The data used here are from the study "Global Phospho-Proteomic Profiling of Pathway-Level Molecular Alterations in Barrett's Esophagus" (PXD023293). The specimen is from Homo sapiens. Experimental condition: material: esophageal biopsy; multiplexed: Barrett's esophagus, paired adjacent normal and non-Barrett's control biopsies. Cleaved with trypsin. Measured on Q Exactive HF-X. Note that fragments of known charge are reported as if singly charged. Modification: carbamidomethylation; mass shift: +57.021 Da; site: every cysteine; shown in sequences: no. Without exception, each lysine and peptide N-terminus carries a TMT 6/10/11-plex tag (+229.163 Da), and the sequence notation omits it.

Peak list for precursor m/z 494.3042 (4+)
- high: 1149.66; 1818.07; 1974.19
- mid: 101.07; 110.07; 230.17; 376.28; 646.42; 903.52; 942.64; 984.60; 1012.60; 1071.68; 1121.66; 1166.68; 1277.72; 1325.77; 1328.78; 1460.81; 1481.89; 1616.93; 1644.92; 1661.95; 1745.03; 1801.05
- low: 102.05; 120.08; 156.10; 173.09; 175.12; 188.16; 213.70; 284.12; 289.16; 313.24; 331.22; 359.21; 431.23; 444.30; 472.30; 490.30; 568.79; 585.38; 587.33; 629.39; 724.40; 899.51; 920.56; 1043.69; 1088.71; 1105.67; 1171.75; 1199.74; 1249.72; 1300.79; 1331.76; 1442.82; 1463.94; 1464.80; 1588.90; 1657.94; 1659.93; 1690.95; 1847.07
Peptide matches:
* EILKEQENRK (0.90)
PTMs: only the fixed ones
Elemental formula: C78[13C]12H155N20[15N]3O25
Error: -0.1 ppm
Matched intensity: 39%
Cleavages seen: 9 of 9
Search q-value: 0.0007
Source protein: Parkinson disease protein 7 (PARK7, Q99497)
Measured neutral mass: 1973.188 Da
Order not shown by the fragments: none
Fragment annotation: Imm-Q at 101.07 | Imm-E at 102.05 | tag ion at 230.17 | a1 at 331.22 | b1 at 359.21 | y1 at 376.28 | a2 at 444.30 | b2 at 472.30 | b3 at 585.38 | y3-NH3 at 629.39 | y3 at 646.42 | y5 at 903.52 | b4 at 942.64 | a5 at 1043.69 | b5 at 1071.68 | a6 at 1171.75 | b6 at 1199.74 | a7 at 1300.79 | b7 at 1328.78 | b8 at 1442.82 | prec at 1974.19